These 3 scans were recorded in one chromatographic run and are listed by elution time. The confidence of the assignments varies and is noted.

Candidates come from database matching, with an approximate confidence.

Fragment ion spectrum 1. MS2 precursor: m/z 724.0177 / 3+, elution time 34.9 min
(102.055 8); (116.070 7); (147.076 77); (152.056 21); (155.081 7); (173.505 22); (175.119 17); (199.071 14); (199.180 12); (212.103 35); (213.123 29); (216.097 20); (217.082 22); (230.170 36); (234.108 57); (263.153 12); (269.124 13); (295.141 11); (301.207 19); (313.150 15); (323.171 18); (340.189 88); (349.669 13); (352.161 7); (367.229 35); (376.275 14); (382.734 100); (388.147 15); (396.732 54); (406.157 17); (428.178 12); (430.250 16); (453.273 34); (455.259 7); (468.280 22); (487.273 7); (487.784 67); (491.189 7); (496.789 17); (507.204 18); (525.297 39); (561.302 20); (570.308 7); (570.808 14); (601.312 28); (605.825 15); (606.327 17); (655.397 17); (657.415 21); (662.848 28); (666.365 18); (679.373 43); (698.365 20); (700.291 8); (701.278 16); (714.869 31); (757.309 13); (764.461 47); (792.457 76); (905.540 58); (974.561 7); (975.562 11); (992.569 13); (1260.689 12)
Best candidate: [+229.1629]-HTGPGLLSMANQGQNTNNS
P(correct): 0.50
Precursor neutral mass: 2169.031 Da
Fragment ions: int. GPG (212.10); intact tag (230.17); b(3)++ (263.15); int. TGPG (313.15); b(5)++ (340.19); b(1) (367.23); b(6)++ (396.73); b(7)++ (453.27); b(2) (468.28); b(8)-H2O++ (487.78); b(8)++ (496.79); b(3) (525.30); b(5) (679.37); a(6) (764.46); b(6) (792.46); b(7) (905.54); b(8)-H2O (974.56); b(8) (992.57)

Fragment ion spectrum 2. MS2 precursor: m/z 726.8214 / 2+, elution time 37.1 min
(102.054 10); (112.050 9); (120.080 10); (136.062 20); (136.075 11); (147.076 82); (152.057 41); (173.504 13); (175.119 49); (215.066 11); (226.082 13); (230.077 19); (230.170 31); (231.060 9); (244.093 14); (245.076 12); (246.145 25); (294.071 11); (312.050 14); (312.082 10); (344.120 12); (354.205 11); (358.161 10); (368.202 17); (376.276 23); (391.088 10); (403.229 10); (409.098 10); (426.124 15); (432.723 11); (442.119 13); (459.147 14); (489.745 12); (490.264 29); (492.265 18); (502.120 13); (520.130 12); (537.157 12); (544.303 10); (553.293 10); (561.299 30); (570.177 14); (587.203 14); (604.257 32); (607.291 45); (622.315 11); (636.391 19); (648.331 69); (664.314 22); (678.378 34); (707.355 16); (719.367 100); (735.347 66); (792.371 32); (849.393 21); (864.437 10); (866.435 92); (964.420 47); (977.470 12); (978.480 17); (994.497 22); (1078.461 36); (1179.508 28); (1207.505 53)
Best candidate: [+229.1629]-FDDGAGGDNEVQ
P(correct): 0.90
Protein's organism: Homo sapiens | Precursor neutral mass: 1451.628 Da
Fragment ions: immonium E (102.05); immonium F (120.08); y(1) (147.08); int. GGD (230.08); intact tag (230.17); int. DGA (244.09); y(2) (246.15); int. GGDN (344.12); y(3)-NH3 (358.16); b(2) (492.27); y(5) (604.26); b(3) (607.29); b(4) (664.31); a(5) (707.36); b(5) (735.35); b(6) (792.37); b(7) (849.39); b(8) (964.42); b(9) (1078.46); a(10) (1179.51); b(10) (1207.51)

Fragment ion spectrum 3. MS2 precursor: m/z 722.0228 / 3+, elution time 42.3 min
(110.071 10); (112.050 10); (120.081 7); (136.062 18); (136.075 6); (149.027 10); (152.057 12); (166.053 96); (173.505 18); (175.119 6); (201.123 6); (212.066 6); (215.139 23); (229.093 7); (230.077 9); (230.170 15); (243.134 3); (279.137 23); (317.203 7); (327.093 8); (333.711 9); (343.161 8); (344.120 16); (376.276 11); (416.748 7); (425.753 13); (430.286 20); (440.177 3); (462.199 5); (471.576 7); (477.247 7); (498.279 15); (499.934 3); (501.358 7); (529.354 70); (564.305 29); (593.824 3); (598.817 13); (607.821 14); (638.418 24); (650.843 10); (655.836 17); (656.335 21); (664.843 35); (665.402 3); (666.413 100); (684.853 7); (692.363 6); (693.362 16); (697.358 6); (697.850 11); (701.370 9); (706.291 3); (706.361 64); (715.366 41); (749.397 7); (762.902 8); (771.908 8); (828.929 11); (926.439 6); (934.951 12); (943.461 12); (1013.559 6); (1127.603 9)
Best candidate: [+229.1629]-SIVHPSYNSNTLNNDIM[+15.9949]
P(correct): 0.99
Protein's organism: Bos taurus | Precursor neutral mass: 2163.047 Da
Fragment ions: immonium H (110.07); immonium Y (136.08); y(1) (166.05); y(2)-CH4SO (215.14); int. NN (229.09); int. ND (230.08); intact tag (230.17); y(2) (279.14); b(1) (317.20); b(4)++ (333.71); int. NDI (343.16); int. NND (344.12); b(6)-H2O++ (416.75); b(6)++ (425.75); b(2) (430.29); int. PSYN (462.20); b(7)-H2O++ (498.28); a(3) (501.36); b(3) (529.35); b(8)++ (564.31); b(9)-H2O++ (598.82); b(9)++ (607.82); a(4) (638.42); b(10)-H2O++ (655.84); b(10)-NH3++ (656.34); b(10)++ (664.84); b(4) (666.41); b(11)-H2O++ (706.36); b(11)++ (715.37); b(12)-H2O++ (762.90); b(12)++ (771.91); b(13)++ (828.93); b(15)-NH3++ (934.95); b(15)++ (943.46); b(7) (1013.56); b(8) (1127.60)

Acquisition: The sample was taken from Homo sapiens. Phosphoproteomic comparison of non-functioning pituitary neuroendocrine tumours grouped as non-invasive/non-recurrent, invasive and recurrent, aiming to find phosphorylation markers of recurrence after surgery. Tumour lysates were pooled per subgroup, TMT 4-plex labelled, combined, fractionated into 12 fractions and each fraction run in duplicate. Sample details: material: pituitary tumour tissue; clinical group: non-functioning pituitary tumour; extract: TiO2 phosphopeptide enrichment; tmt channels: non-invasive/non-recurrent (126), invasive (127, 129), recurrent (130); fraction: bRPLC fraction 7. Digestion protease: trypsin. Setup: LTQ Orbitrap, HCD.